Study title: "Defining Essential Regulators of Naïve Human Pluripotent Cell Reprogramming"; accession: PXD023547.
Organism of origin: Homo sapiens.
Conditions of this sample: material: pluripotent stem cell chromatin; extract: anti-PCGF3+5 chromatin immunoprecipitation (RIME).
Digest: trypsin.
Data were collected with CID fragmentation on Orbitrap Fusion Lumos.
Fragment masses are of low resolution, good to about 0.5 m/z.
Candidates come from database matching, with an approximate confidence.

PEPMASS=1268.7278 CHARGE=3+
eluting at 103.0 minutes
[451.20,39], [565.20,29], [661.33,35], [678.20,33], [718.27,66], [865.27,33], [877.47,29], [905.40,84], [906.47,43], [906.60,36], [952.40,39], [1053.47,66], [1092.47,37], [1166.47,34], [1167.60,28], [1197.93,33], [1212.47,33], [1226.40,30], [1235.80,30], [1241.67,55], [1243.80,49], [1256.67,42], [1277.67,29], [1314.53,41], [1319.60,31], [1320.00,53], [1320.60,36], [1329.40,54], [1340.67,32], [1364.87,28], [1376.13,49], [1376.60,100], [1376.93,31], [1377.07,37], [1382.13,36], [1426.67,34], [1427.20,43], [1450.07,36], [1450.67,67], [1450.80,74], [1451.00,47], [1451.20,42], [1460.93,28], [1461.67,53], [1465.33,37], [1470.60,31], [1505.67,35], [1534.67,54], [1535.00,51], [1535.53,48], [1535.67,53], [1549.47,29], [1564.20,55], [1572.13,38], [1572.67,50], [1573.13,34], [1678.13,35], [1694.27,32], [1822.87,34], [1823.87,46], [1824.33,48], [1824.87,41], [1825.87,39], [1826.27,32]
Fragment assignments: 451.20 = y1+ +K[+304.2071]; 661.33 = y3+ +PL; 718.27 = y4+ +G; 865.27 = y5+ +F; 952.40 = y6+ +S; 1053.47 = y7+ +T; 1166.47 = y8+ +L; 1092.47 = y14++; 1450.80 = y20++; 1564.20 = y23++ +GGL; 1694.27 = y25++ +FI; 565.20 = b2+ +[+304.2071]-LF; 678.20 = b3+ +I; 905.40 = b6+ +GGL; 1320.00 = b18++; 1376.60 = b19++ +L; 1427.20 = b20++ +T; 1470.60 = b21++ +S; 1572.67 = b23++ +FG; 877.47 = a6+; 1364.87 = a10+; 906.47 = b6+ 13C; 1167.60 = y8+ 13C
Rank 1: [+304.2071]-LFIGGLPNYLNDDQVK[+304.2071]ELLTSFGPLK[+304.2071] - near certain
Mods: a TMTpro tag on the N-terminus, a TMTpro tag on K16 and a TMTpro tag on K26
Formula: C159[13C]21H286N34[15N]6O48
Calculated mass: 3803.1695 Da
Precursor mass error: -2.1 ppm
Matched intensity: 39%
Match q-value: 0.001
Measured neutral mass: 3803.162 Da